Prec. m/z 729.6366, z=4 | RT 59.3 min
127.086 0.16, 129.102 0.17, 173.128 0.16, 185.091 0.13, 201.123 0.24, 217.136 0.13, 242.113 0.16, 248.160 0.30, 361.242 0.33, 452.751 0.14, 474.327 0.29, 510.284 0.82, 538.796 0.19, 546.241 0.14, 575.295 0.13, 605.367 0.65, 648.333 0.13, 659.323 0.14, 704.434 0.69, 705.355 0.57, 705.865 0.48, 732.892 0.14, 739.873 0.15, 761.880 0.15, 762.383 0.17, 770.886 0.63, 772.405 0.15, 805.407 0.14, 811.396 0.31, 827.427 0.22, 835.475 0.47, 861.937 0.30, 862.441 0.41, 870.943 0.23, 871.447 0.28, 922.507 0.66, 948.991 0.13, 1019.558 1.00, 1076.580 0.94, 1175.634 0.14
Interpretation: VTGKDFYKDLLEMLSVGPSMVMILTK
Certainty: firm
Mods: none | Molecular formula: C132H219N29O38S3 | Monoisotopic mass: 2914.5258 Da | Precursor mass error: -2.9 ppm | Share of listed intensity explained: 84% | Bonds covered: 15 of 25 | Organism: Homo sapiens | Neutral mass: 2914.517 Da
Fragment assignments:
127.086 0.16 [n/a], 129.102 0.17 [y1-H2O], 173.128 0.16 [a2], 185.091 0.13 [int PS], 201.123 0.24 [b2], 217.136 0.13 [n/a], 242.113 0.16 [int GPS], 248.160 0.30 [y2], 361.242 0.33 [y3], 452.751 0.14 [y8-H2O++], 474.327 0.29 [y4], 510.284 0.82 [y9++], 538.796 0.19 [y10++], 546.241 0.14 [int PSMVM], 575.295 0.13 [b10-H2O++], 605.367 0.65 [y5], 648.333 0.13 [b6], 659.323 0.14 [int PSMVMI], 704.434 0.69 [y6], 705.355 0.57 [n/a], 705.865 0.48 [n/a], 732.892 0.14 [n/a], 739.873 0.15 [n/a], 761.880 0.15 [b13-H2O++], 762.383 0.17 [b13-H2O++ isotope], 770.886 0.63 [b13++], 772.405 0.15 [n/a], 805.407 0.14 [n/a], 811.396 0.31 [b7], 827.427 0.22 [b14++], 835.475 0.47 [y7], 861.937 0.30 [b15-H2O++], 862.441 0.41 [b15-H2O++ isotope], 870.943 0.23 [b15++], 871.447 0.28 [b15++ isotope], 922.507 0.66 [y8], 948.991 0.13 [b17++], 1019.558 1.00 [y9], 1076.580 0.94 [y10], 1175.634 0.14 [n/a]

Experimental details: The sample was sourced from Homo sapiens. Proteolysis: trypsin. Acquired with HCD fragmentation.